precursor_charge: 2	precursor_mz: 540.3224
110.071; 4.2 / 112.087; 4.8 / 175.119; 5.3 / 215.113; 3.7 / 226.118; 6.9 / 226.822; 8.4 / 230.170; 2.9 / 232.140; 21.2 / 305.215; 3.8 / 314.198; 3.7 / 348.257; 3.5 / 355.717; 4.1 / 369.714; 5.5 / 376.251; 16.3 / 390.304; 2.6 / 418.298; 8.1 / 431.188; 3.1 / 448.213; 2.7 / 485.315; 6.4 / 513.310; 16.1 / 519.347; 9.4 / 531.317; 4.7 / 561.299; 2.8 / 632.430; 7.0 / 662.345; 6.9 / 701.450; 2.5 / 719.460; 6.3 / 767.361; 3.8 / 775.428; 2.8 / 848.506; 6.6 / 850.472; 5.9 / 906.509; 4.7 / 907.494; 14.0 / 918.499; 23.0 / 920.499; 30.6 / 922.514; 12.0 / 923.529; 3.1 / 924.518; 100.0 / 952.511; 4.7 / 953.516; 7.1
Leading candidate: (tmtpro)-LTISEGR
Certainty: 70%
Competing matches: (tmtpro)-ITLSEGR - 30%
Leucine and isoleucine cannot be told apart here.
Fragment annotation, assuming the first: Imm-R-NH3 (112.087) | y1 (175.119) | y2-NH3 (215.113) | y2 (232.140) | intact tag (305.215) | a1 (390.304) | b1 (418.298) | y4-NH3 (431.188) | y4 (448.213) | b2 (519.347) | p-H2O++ (531.317) | y5 (561.299) | b3 (632.430) | y6 (662.345) | b4-H2O (701.450) | b4 (719.460) | b5 (848.506)

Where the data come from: enzyme=trypsin. The spectra were recorded on Orbitrap Fusion Lumos.